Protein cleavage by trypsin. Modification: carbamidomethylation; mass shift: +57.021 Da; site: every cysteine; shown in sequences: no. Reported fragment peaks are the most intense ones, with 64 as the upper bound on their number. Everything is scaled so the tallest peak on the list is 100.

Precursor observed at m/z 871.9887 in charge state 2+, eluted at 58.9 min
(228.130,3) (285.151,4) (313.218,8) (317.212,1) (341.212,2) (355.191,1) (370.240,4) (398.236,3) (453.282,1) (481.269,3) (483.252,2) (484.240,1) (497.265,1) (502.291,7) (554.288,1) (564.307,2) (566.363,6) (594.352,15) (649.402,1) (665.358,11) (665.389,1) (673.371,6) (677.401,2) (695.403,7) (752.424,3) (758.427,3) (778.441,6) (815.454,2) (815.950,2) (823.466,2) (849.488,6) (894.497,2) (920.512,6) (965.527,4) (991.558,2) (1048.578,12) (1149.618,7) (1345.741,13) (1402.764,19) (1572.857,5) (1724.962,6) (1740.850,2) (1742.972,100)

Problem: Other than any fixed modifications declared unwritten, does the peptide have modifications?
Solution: Nope.

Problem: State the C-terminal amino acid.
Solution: It is lysine (K).

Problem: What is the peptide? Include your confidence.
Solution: IGGIGPVTGAAAIYGQAVK
Match probability: 99%

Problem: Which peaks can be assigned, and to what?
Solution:
y3: 317.212
y5: 502.291
y6: 665.358
y7: 778.441
y8: 849.488
y9: 920.512
y10: 991.558
y11: 1048.578
y12: 1149.618
y14: 1345.741
y14++: 673.371
y15: 1402.764
y16++: 758.427
y17: 1572.857
y18++: 815.454
b3: 228.130
b4: 341.212
b5: 398.236
b7: 594.352
b8: 695.403
b9: 752.424
b10: 823.466
b11: 894.497
b12: 965.527
b8-H2O: 677.401
a4: 313.218
a5: 370.240
a7: 566.363
precursor: 1742.972
int. GGIG: 285.151
int. PVTGAA: 497.265
y18++ isotope: 815.950